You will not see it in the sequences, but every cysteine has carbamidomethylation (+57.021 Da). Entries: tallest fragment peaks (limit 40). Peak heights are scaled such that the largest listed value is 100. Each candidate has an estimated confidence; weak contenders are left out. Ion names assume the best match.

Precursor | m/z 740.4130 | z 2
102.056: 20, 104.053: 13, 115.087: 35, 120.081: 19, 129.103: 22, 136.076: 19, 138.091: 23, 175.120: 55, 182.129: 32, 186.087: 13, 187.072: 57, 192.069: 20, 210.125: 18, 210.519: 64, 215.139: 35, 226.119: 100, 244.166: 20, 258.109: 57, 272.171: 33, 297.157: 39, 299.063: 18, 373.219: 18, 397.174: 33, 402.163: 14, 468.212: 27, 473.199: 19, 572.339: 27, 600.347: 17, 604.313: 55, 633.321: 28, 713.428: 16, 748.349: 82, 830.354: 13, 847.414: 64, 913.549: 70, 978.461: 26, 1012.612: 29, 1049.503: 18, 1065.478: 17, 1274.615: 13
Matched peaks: 102.056 = imm. E, 175.120 = y1, 258.109 = GEA internal, 272.171 = y2, 373.219 = y3, 397.174 = b4, 468.212 = b5, 600.347 = y5, 713.428 = y6, 913.549 = y8, 1012.612 = y9
Putative peptide: [Gln->pyro-Glu]-QVGEAVSILNLTPR
Estimated probability: 99%
PTMs: cyclisation to pyroglutamate on the N-terminus
Intensity explained: 29%
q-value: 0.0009
Protein's organism: Bacillus subtilis

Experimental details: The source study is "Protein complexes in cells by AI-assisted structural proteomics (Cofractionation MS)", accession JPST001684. The material is from Bacillus subtilis subsp. subtilis str. 168. Sample conditions: strain: 168. Protein digestion was performed with trypsin. Recorded on Q Exactive.